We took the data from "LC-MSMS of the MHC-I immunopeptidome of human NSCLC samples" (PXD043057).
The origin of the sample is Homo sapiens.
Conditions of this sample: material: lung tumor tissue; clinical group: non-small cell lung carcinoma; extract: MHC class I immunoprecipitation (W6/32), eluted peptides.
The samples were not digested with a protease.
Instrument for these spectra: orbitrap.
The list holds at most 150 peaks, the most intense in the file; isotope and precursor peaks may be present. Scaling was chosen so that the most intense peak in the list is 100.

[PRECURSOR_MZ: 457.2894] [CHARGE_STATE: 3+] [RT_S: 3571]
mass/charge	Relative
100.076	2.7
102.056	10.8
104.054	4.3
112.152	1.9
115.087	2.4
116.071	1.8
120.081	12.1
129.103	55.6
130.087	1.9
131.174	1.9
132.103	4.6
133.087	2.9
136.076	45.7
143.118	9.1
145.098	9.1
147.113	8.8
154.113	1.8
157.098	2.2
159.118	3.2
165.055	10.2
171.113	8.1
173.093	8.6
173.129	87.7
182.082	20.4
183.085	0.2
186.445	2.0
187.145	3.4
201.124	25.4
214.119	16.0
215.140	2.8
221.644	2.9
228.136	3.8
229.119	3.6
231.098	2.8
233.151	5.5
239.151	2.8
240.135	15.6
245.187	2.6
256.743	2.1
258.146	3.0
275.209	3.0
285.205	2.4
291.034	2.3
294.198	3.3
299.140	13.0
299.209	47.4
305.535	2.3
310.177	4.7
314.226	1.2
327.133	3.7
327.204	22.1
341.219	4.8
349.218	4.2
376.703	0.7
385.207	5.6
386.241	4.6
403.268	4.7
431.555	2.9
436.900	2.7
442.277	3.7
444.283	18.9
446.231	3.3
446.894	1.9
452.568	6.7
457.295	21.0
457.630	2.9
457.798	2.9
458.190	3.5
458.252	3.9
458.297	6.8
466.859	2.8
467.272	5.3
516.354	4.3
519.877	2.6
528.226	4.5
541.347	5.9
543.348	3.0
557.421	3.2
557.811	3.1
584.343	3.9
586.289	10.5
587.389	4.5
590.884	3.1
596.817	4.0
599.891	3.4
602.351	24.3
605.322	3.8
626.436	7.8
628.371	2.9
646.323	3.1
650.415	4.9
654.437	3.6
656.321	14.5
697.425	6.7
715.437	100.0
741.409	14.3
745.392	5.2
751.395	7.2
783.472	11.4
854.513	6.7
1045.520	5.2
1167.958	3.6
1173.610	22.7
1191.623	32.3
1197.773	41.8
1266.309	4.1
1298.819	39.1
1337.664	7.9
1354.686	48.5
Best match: ATIRVLEAIQKK
ID confidence: 0.99
Modified residues: none
Mass error: +0.8 ppm
Share of listed intensity explained: 22%
Backbone bonds with an ion: 10 of 11
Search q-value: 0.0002
Source protein: Paired amphipathic helix protein Sin3a (SIN3A, Q96ST3)
Protein positions: 628-639
Protein's organism: Homo sapiens
Measured neutral mass: 1368.846 Da
Assignments:
imm E	102.056
y1-H2O	129.103
y1-NH3	130.087
a2	145.098
y1	147.113
b2	173.093
b4++	221.644
y2	275.209
y5++	294.198
y3-NH3	386.241
y3	403.268
b4	442.277
y4	516.354
b5	541.347
y5	587.389
a6	626.436
b6	654.437
b7	783.472
b8	854.513
y10	1197.773
y11	1298.819